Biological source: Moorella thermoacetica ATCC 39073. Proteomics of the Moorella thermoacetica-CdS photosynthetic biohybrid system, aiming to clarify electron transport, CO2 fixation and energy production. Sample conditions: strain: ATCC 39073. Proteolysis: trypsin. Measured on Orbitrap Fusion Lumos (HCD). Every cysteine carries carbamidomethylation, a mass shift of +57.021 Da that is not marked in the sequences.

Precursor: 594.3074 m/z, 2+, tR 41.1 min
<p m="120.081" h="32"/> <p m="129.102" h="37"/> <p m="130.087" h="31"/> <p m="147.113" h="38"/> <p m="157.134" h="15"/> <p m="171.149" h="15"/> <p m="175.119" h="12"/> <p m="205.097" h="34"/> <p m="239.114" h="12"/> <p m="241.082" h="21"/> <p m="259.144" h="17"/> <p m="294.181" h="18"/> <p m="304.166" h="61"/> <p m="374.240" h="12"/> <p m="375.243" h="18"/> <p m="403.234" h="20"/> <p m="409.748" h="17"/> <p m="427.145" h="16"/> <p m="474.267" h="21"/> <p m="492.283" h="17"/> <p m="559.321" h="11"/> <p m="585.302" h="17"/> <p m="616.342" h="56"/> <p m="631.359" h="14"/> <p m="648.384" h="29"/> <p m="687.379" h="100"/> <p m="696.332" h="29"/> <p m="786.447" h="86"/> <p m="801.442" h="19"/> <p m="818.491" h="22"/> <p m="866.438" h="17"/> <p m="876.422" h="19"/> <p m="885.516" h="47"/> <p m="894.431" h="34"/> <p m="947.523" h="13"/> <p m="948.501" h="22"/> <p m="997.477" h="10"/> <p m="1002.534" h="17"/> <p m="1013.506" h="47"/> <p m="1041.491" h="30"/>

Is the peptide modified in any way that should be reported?
Yes, as follows: cyclisation to pyroglutamate on the N-terminus.

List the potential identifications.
{"[Gln->pyro-Glu]-QEEGIRPTFK": "very high"}

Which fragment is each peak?
y(1) 147.113, y(2) 294.181, y(4) 492.283, y(5) 648.384, y(7) 818.491, y(7)++ 409.748, y(8) 947.523, y(8)++ 474.267, b(2) 241.082, b(4) 427.145, b(6) 696.332, b(8) 894.431, b(9) 1041.491, y(1)-H2O 129.102, y(1)-NH3 130.087, y(5)-NH3 631.359, b(8)-H2O 876.422, a(8) 866.438, a(9) 1013.506, p-H2O++ 585.302, F immonium 120.081
Probable second peptide in the scan: FGVVVAGGQGAVK/2 at m/z 594.84, with b(2) 205.097, b(3) 304.166, y(4) 374.240, b(4) 403.234, y(6) 559.321, y(7) 616.342, b(8) 687.379, y(9) 786.447, y(10) 885.516